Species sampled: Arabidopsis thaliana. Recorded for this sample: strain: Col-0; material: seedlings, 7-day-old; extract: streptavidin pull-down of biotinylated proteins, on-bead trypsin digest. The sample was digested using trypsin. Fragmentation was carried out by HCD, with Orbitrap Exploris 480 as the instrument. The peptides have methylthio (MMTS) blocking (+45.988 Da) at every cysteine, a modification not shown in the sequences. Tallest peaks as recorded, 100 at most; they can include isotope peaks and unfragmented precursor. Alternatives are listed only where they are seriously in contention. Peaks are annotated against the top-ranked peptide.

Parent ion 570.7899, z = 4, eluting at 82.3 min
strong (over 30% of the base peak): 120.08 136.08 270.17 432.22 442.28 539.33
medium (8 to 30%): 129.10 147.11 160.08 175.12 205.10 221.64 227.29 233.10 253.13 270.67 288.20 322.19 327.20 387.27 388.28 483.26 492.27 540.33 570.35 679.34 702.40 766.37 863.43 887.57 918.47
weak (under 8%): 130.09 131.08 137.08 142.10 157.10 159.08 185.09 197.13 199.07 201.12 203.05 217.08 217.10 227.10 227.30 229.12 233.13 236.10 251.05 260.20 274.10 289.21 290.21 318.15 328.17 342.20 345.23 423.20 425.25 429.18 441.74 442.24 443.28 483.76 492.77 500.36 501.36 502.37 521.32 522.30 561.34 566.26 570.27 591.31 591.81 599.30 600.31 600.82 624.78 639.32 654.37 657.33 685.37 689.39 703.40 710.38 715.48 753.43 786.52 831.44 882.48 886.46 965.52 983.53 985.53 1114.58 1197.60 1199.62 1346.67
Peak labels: 175.12 (y1 +R), 345.23 (y3 +LG), 442.28 (y4 +P), 221.64 (y4²⁺), 539.33 (y5 +P), 270.17 (y5²⁺), 702.40 (y6 +Y), 831.44 (y7 +E), 918.47 (y8 +S), 233.10 (b2 +MT), 886.46 (b8), 985.53 (b9 +V), 1114.58 (b10 +E), 425.25 (y4-NH3), 522.30 (y5-NH3), 685.37 (y6-NH3), 639.32 (b6-NH3), 1197.60 (b11-H2O), 599.30 (b11-H2O²⁺), 205.10 (a2), 199.07 (int(SE-H2O)), 201.12 (int(VE-CO)), 217.08 (int(SE)), 229.12 (int(VE)), 327.20 (int(PTK)), 328.17 (int(PMV)), 654.37 (int(PTKPMV)), 657.33 (int(PMVVET)), 120.08 (immonium F), 136.08 (immonium Y), 137.08 (immonium Y M+1), 270.67 (y5²⁺ M+1), 443.28 (y4 M+1), 540.33 (y5 M+1), 703.40 (y6 M+1)
Putative peptide: MTPTKPMVVETFSEYPPLGR
Probability correct: 0.99
Mods: none; Formula: C103H162N24O30S2; Theoretical neutral mass: 2279.1330 Da; Precursor error: -1.1 ppm; Share of listed intensity explained: 57%; Cleavages seen: 11 of 19; Residues whose order the peaks leave open: M1-T2, P3-V8, T11-F12, L18-G19